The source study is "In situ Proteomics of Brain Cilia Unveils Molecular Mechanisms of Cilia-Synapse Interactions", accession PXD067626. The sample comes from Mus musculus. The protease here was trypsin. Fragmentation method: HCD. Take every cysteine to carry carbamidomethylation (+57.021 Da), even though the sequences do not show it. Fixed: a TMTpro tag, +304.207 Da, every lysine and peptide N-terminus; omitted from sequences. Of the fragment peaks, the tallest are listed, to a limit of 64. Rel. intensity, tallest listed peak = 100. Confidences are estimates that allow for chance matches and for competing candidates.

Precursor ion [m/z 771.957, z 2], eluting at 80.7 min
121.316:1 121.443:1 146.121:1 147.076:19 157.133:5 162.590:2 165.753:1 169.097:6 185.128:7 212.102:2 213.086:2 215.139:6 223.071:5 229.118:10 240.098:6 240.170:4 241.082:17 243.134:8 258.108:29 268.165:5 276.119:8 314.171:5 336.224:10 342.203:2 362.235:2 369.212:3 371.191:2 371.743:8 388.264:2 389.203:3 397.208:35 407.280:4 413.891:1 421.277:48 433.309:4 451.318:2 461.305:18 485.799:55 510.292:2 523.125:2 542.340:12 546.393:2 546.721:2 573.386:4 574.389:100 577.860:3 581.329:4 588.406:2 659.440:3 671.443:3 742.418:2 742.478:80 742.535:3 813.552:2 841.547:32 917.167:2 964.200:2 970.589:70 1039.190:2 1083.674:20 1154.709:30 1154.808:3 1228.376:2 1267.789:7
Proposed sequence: GVLPAVELAIEQ
Est. probability: 0.99
Other possibilities: none found
Modified residues: only the fixed ones
Formula: C64[13C]7H120N14[15N]2O21
Calculated mass: 1541.8989 Da
Protein's organism: Mus musculus
Specificity: one end was not made by the enzyme
Order not fixed by the main ion series: none
Interpreted peaks:
147.076  y1
157.133  internal LA-CO
169.097  internal PA
185.128  internal LA
215.139  internal EL-CO
229.118  internal VE
243.134  internal EL
258.108  y2-H2O
268.165  internal PAV
276.119  y2
314.171  internal ELA
342.203  internal VEL
362.235  b1
371.191  y3-H2O
389.203  y3
397.208  internal PAVE
433.309  a2
461.305  b2
510.292  internal PAVEL
546.393  a3
574.389  b3
581.329  internal PAVELA
671.443  b4
742.478  b5
813.552  a6
841.547  b6
970.589  b7
1083.674  b8
1154.709  b9
1267.789  b10